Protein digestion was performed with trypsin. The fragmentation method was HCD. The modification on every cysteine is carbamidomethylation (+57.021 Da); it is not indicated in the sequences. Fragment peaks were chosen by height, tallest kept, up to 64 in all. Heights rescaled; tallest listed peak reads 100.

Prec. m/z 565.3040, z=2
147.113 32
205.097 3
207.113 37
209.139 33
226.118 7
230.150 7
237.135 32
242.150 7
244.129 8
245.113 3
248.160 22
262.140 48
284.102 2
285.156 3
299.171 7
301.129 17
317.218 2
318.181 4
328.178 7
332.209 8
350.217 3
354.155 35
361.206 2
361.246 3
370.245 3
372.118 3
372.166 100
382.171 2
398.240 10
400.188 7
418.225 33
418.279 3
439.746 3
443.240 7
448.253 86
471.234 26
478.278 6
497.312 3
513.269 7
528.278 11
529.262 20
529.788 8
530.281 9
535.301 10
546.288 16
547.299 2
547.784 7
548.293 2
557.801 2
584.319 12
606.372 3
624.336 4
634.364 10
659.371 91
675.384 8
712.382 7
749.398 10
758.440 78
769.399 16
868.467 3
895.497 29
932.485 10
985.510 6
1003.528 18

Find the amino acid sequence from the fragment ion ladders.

Precursor at m/z 565.3040 and 2+, hence neutral mass 1128.593 Da.

y series, C-terminal end first, starting from the mass of water plus a proton (19.018):
y1 147.113: +128.095 = K
y2 262.140: +115.027 = D
y3 361.206: +99.066 = V
y4 418.225: +57.019 = G
y5 546.288: +128.063 = Q
y6 659.371: +113.083 = L/I
y7 758.440: +99.069 = V
y8 895.497: +137.057 = H
Remainder from the last y ion to MH+: 234.10 = a gap, perhaps A + Y, or F + S, or H + P

Starting from a proton (1.007), the b series reads from the N-terminus:
b? 372.166: +371.159 = an unresolved gap
b? 471.234: +99.068 = V
b? 584.319: +113.085 = L/I
b? 712.382: +128.063 = Q
b? 769.399: +57.017 = G
b? 868.467: +99.068 = V
Whole peptide (MH+, less water) minus the last b ion: 243.12 = a gap, perhaps D + K, or R + S

What the steps support is [234.10 Da]HVLQGVDK; they leave the rest open. L stands for leucine or isoleucine, which have the same mass.

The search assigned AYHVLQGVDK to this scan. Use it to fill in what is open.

Gap 234.10 -> AY (234.100)
Peptide mass: 1128.593 Da (calculated).

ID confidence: 99%
Fragment ions: 147.113 y1, 207.113 a2, 209.139 int HV-CO, 237.135 int HV, 242.150 int LQ, 244.129 y2-H2O, 245.113 y2-NH3, 262.140 y2, 285.156 int QGV, 299.171 int LQG, 301.129 int YH, 350.217 int HVL, 354.155 b3-H2O, 361.206 y3, 372.166 b3, 398.240 int VLQG, 418.225 y4, 443.240 a4, 448.253 y8^2, 471.234 b4, 478.278 int HVLQ, 528.278 y5-H2O, 529.262 y5-NH3, 529.788 y9^2, 546.288 y5, 584.319 b5, 659.371 y6, 712.382 b6, 758.440 y7, 769.399 b7, 868.467 b8, 895.497 y8